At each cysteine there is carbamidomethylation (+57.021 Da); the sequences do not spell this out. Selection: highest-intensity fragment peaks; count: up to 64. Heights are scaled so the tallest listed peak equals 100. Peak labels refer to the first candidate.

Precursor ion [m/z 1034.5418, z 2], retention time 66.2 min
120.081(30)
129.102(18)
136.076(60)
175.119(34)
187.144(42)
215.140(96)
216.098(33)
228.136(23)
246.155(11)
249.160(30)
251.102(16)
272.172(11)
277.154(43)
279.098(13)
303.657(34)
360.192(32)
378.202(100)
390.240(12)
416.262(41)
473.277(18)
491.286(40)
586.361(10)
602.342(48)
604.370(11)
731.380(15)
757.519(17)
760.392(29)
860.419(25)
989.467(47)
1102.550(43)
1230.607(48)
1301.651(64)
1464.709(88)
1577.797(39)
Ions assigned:
m/z 175.119: y1+ +R
m/z 246.155: y2+ +A
m/z 416.262: y4+ +GL
m/z 602.342: y5+ +W
m/z 731.380: y6+ +E
m/z 860.419: y7+ +E
m/z 989.467: y8+ +E
m/z 1102.550: y9+ +L
m/z 1230.607: y10+ +Q
m/z 1301.651: y11+ +A
m/z 1464.709: y12+ +Y
m/z 1577.797: y13+ +L
m/z 215.140: b2+ +TL
m/z 378.202: b3+ +Y
m/z 491.286: b4+ +L
m/z 604.370: b5+ +L
m/z 360.192: b3-H2O+
m/z 473.277: b4-H2O+
m/z 586.361: b5-H2O+
m/z 187.144: a2+
m/z 249.160: internal LY-CO
m/z 277.154: internal LY
m/z 390.240: internal LYL
m/z 136.076: imm(Y)
Candidate: TLYLLYAQLEEEWGLAR [0.99]
PTMs: none
Formula: C97H146N22O28
Intensity explained: 82%
Bonds covered: 14 of 16
Protein: Pre-mRNA-splicing factor SYF1 (XAB2, Q9HCS7)
Position in protein: 594-610
Species: Homo sapiens
Measured neutral mass: 2067.069 Da
Residues whose order the peaks leave open: T1-L2, G14-L15

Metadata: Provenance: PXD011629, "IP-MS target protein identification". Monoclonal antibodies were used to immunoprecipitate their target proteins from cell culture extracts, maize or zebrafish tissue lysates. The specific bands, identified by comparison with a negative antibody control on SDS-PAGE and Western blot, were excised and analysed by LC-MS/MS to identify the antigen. Digestion of the proteins employed trypsin. MS2 fragmentation method: HCD.